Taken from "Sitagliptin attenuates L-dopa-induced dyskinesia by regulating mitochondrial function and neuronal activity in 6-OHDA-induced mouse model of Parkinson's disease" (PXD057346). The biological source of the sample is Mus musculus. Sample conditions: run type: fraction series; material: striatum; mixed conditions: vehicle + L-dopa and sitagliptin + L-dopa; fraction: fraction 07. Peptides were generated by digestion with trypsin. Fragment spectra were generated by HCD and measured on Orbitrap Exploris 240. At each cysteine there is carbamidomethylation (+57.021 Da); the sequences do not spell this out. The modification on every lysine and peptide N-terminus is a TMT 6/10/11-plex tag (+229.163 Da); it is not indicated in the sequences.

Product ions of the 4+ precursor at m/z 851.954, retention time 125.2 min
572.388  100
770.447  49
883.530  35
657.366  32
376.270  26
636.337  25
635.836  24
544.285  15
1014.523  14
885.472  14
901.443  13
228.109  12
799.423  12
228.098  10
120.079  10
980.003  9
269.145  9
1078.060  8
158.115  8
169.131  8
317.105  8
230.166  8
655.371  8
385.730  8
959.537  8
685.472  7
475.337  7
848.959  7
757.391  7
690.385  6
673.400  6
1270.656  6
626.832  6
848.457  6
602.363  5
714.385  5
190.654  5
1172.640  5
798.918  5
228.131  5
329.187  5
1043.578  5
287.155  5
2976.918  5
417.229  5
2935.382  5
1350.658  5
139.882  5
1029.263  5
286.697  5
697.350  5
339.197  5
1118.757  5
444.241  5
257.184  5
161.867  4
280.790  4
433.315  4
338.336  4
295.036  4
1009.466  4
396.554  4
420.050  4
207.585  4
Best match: GEQILLSDNAASLAVQAFLQM(+15.99)CNLPVK
Probability: 90%
Competing matches: none
Chemical formula: C144[13C]8H252N36[15N]2O45S2
Calculated mass: 3403.8249 Da
Matched intensity: 48%
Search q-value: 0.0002
Order taken from the database: G1-Q3, S7-A10, A11-M21, C22-N23
Ion assignments:
- immonium F, 120.079
- internal VQ, 228.131
- tag ion, 230.166
- y3^2, 286.697
- internal SDN, 317.105
- y1, 376.270
- y2, 475.337
- b3, 544.285
- y3, 572.388
- b4, 657.366
- y4, 685.472
- b5, 770.447
- b6, 883.530
- y6, 959.537
- b10, 1270.656